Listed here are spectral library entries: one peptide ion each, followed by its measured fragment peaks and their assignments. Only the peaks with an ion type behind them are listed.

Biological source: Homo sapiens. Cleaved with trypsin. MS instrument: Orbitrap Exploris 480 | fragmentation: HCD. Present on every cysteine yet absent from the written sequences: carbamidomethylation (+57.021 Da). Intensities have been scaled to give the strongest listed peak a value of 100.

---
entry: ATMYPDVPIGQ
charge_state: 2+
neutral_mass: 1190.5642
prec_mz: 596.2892
peaks:
  129.066: 4  # y1-H2O
  130.050: 37  # y1-NH3
  136.076: 30  # immonium Y
  145.097: 5  # a2
  147.076: 39  # y1
  155.082: 5  # b2-H2O
  173.093: 9  # b2
  183.149: 43  # PI-CO internal
  185.093: 7  # PD-CO internal
  186.087: 7  # y2-H2O
  187.071: 45  # y2-NH3
  204.098: 79  # y2
  211.144: 31  # PI internal
  213.087: 39  # PD internal
  268.166: 14  # PIG internal
  286.121: 53  # b3-H2O
  304.133: 12  # b3
  312.155: 34  # PDV internal
  317.182: 10  # y3
  376.151: 7  # YPD internal
  409.208: 8  # PDVP internal
  414.235: 100  # y4
  439.202: 6  # a4
  467.198: 4  # b4
  513.306: 6  # y5
  522.292: 7  # PDVPI internal
  661.263: 4  # b6-H2O
  725.386: 9  # y7
  750.356: 4  # a7
  778.348: 6  # b7
Confidence: 99%

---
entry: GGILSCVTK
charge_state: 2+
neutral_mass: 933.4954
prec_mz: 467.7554
peaks:
  129.102: 17  # y1-H2O
  147.113: 33  # y1
  173.129: 25  # LS-CO internal
  201.124: 15  # LS internal
  228.135: 48  # b3
  248.161: 33  # y2
  347.231: 18  # y3
  507.263: 33  # y4
  594.292: 100  # y5
  707.375: 90  # y6
Confidence: 99%